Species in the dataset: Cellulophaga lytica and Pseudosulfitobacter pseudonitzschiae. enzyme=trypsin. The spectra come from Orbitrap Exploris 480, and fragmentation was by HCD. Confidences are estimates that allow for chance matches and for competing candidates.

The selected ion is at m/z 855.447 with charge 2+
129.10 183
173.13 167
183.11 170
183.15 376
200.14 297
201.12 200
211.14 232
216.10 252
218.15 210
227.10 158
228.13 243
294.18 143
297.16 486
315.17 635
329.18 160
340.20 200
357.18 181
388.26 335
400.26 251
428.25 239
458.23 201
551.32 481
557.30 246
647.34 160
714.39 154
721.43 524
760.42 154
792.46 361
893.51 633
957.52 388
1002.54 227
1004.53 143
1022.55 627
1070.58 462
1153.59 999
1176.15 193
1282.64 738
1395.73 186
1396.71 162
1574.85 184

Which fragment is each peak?
y2 218.15; y4 388.26; y5 551.32; y7 721.43; y8 792.46; y9 893.51; y10 1022.55; y11 1153.59; y12 1282.64; y13 1395.73; b2 201.12; b3 315.17; b4 428.25; b5 557.30; y1-H2O 129.10; y2-H2O 200.14; b2-H2O 183.11; b3-H2O 297.16; a2 173.13; a4 400.26; int TN 216.10; int NL 228.13; int TNL 329.18; int NLE 357.18; int TNLE 458.23

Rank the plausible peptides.
VTNLEMETAGIYGLAK
Conf.: 99%

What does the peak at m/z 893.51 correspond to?
m/z 893.51 is due to y9, that is, the last 9 residues (TAGIYGLAK), charge 1+.

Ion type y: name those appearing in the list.
y2, y4, y5, y7, y8, y9, y10, y11, y12 and y13.

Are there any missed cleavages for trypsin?
Zero.